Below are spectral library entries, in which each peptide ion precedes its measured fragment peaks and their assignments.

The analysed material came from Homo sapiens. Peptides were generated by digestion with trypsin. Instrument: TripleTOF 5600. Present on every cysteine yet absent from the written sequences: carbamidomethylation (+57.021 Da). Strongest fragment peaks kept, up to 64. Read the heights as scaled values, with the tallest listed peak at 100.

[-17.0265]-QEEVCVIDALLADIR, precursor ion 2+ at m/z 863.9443
86.093|20%
120.079|12%
175.117|15% y1
183.107|14%
229.120|17%
232.108|18%
232.118|17%
241.072|14%
241.083|33% b2
241.096|12%
260.113|17%
272.170|12%
276.131|12%
288.190|61%
288.202|100% y2
300.162|14%
342.127|12% a3
370.112|58%
370.136|59%
403.230|21% y3
423.190|17%
441.202|43% a4
451.184|17% b4-H2O
469.189|62% b4
469.208|24%
474.262|12% y4
474.279|23%
484.282|19%
486.224|15%
488.214|23% internal EVCV
538.208|56%
538.228|38%
553.268|23%
587.349|41% y5
587.373|24%
629.230|33% b5
629.257|17%
637.289|32%
672.331|15%
700.435|51% y6
728.261|18%
728.294|12% b6
753.383|17%
755.338|35%
771.463|31%
771.480|47% y7
771.498|18%
841.388|22% b7
881.456|14%
886.501|57% y8
886.533|54%
999.562|65%
999.590|44% y9
999.622|80%
1000.661|14%
1028.486|12%
1098.631|15%
1098.669|45% y10
1098.696|20%
1258.650|14%
1258.683|18% y11
1258.722|60%
1259.682|30%
How sure: high, 99%

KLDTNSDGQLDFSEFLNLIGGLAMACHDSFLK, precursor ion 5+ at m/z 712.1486
84.089|11%
86.104|61%
120.089|44%
129.110|13%
147.120|8%
200.148|19%
217.090|18%
228.143|55%
229.127|10%
233.172|10%
235.116|32%
260.207|11%
263.112|11%
296.205|8%
299.181|20%
313.233|9%
332.133|17%
341.229|18%
346.149|12%
357.223|13%
364.161|24%
375.213|15%
458.270|11% b4
494.310|19%
554.758|14% y9²⁺
555.289|11%
572.299|12% b5
590.276|18% y10²⁺
609.330|16% y5
659.325|9% b6
659.350|12%
675.313|9% y12²⁺
686.239|9%
700.251|8%
703.837|95% y13²⁺
746.388|23% y6
757.344|9% b7-NH3
760.377|44% y14²⁺
774.365|36% b7
816.924|12% y15²⁺
831.372|20% b8
831.403|9%
848.409|19%
873.945|8% y16²⁺
906.416|42% y7
913.366|8%
930.481|9% y17²⁺
941.441|21% b9-H2O
942.408|9% b9-NH3
959.443|100% b9
977.450|72% y8
1072.536|12% b10
1108.472|23% y9
1108.512|26%
1109.496|21%
1147.480|8%
1179.488|11%
1179.512|28% y10
1179.545|25%
1187.516|10%
1187.556|34% b11
1260.538|14%
1349.632|10% y12
1406.653|57% y13
How sure: high, 99%

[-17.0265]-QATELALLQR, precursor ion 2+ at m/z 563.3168
86.098|37% immonium L/I
102.056|13% immonium E
120.080|18%
136.081|14%
159.112|19%
175.120|16% y1
215.142|13%
231.103|30%
266.114|26% b3-H2O
284.123|34% b3
286.149|35% y2-NH3
303.186|27%
304.177|19%
334.190|13%
344.189|18%
373.131|13%
395.142|13%
395.158|62% b4-H2O
399.256|24%
413.162|35% b4
413.176|64%
416.243|16%
416.269|78% y3
451.269|14%
455.237|13%
502.299|21%
508.240|27% b5-H2O
522.270|13%
526.256|29% b5
526.276|30%
529.313|16%
529.331|51%
529.349|100% y4
529.365|37%
552.255|13%
583.357|14% y5-NH3
584.325|13%
588.319|18%
597.280|16% b6
597.302|30%
600.370|27%
600.379|79% y5
600.389|84%
600.400|76%
601.353|16%
602.344|16%
630.364|32%
713.449|39%
713.480|86% y6
713.504|19%
726.377|23%
741.414|16%
758.422|21%
824.406|13%
842.489|23%
859.463|24%
869.464|13%
938.523|21%
952.485|14%
956.519|24%
956.535|24%
956.559|24%
979.496|14%
1290.626|17%
How sure: high, 99%

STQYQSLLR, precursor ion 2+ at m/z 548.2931
84.045|21% immonium Q-NH3
86.098|29% immonium L/I
101.073|21%
110.071|12%
120.082|9%
136.075|12% immonium Y
143.079|11%
161.094|20% a2
171.073|19%
175.119|26% y1
187.084|26%
189.087|9% b2
212.109|13%
230.132|14%
234.144|11%
247.102|17%
258.129|21%
271.167|9%
272.134|9%
275.105|9%
288.210|15%
292.131|15%
299.134|16% b3-H2O
315.149|9%
317.149|12% b3
397.212|12%
401.297|19%
403.155|12%
411.218|9%
435.220|19%
445.252|36% y7-H2O²⁺
454.261|14% y7²⁺
488.321|44% y4
530.781|14%
539.792|18%
551.272|9%
599.362|11% y5-NH3
611.344|16%
616.353|14%
616.380|89% y5
618.331|13%
663.321|11%
711.363|18%
744.411|11%
762.424|9% y6-NH3
767.416|15%
767.456|9%
779.432|35% y6
779.451|100%
779.471|29%
780.408|9%
795.410|12%
822.412|21%
839.405|10%
839.441|41%
889.487|11% y7-H2O
890.471|15% y7-NH3
890.506|13%
891.473|17% y7-NH3 M+1
896.479|19%
907.502|68% y7
907.539|20%
983.496|19%
How sure: high, 99%